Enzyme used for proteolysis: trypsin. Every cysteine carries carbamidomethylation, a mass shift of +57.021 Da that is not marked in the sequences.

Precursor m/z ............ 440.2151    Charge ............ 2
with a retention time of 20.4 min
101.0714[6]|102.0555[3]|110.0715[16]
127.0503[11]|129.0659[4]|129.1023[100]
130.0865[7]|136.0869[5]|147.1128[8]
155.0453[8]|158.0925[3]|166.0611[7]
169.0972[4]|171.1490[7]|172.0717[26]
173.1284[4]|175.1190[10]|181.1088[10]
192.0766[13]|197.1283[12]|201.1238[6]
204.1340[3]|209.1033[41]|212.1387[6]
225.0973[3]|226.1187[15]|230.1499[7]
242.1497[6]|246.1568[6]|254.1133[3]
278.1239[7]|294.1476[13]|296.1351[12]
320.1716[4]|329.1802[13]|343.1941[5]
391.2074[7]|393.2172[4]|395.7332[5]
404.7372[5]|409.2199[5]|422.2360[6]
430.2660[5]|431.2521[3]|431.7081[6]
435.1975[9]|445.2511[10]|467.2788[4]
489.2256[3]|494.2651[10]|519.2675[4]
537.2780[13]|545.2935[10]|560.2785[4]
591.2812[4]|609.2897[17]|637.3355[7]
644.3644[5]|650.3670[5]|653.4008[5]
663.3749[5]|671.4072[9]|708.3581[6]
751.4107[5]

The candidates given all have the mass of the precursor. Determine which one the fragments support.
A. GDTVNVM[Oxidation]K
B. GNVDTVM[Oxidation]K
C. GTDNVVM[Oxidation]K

GNVDTVM[Oxidation]K, option B. Per candidate, the matched b and y ions number 3 for A, 7 for B and 3 for C.

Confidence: secure
Annotated peaks: 129.1023 is y1-H2O; 130.0865 is y1-NH3; 147.1128 is y1; 155.0453 is b2-NH3; 172.0717 is b2; 230.1499 is y2-CH4SO; 254.1133 is b3-NH3; 294.1476 is y2; 393.2172 is y3; 430.2660 is y4-CH4SO; 431.7081 is prec-NH3^2+; 494.2651 is y4; 545.2935 is y5-CH4SO; 591.2812 is y5-H2O; 609.2897 is y5; 644.3644 is y6-CH4SO; 708.3581 is y6